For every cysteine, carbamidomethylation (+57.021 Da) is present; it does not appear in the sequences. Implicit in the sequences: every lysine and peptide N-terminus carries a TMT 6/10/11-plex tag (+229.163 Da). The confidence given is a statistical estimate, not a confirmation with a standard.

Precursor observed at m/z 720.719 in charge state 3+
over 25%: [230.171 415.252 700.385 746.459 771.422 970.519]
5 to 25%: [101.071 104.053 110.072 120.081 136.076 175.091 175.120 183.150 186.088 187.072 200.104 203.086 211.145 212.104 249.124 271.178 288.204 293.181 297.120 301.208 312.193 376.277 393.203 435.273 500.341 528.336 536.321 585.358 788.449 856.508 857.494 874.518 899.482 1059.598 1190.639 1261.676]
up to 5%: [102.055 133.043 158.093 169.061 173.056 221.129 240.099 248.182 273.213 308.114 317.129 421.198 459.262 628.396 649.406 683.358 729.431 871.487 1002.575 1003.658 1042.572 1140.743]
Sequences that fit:
#1 ANIGDAQAMGQQPITFLR (confidence 0.99)
Modifications: only the fixed ones
Molecular formula: C91[13C]4H155N26[15N]O28S
Residues whose order the peaks leave open: none
Fragment assignments: 175.120 y1; 288.204 y2; 435.273 y3; 536.321 y4; 649.406 y5; 746.459 y6; 874.518 y7; 1002.575 y8; 1059.598 y9; 1190.639 y10; 1261.676 y11; 301.208 b1; 415.252 b2; 528.336 b3; 585.358 b4; 700.385 b5; 771.422 b6; 899.482 b7; 970.519 b8; 158.093 y1-NH3; 271.178 y2-NH3; 729.431 y6-NH3; 856.508 y7-H2O; 857.494 y7-NH3; 1042.572 y9-NH3; 683.358 b5-NH3; 273.213 a1; 500.341 a3; 871.487 a7; 173.056 internal GD; 175.091 internal AM-CO; 183.150 internal PI-CO; 186.088 internal GQ; 187.072 internal DA; 200.104 internal AQ; 203.086 internal AM; 211.145 internal PI; 221.129 internal TF-CO; 249.124 internal TF; 312.193 internal PIT; 317.129 internal MGQ; 459.262 internal PITF; 101.071 immonium Q; 104.053 immonium M; 120.081 immonium F; 230.171 cleaved tag

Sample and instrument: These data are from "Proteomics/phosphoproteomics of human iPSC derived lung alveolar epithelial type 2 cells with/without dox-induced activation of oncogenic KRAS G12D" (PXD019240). Taxonomy: Homo sapiens. Recorded for this sample: strain: iPSC line with NKX2-1 GFP and SFTPC tdTomato reporters; material: iPSC-derived alveolar epithelial type 2 cells; genotype: doxycycline-inducible KRAS G12D in AAVS1; extract: whole proteome; tmt mix: doxycycline vs vehicle. Enzymatic digestion was performed using trypsin. The instrument in this experiment was Q Exactive HF-X. Charge deconvolution was applied to those fragments whose charge was readable.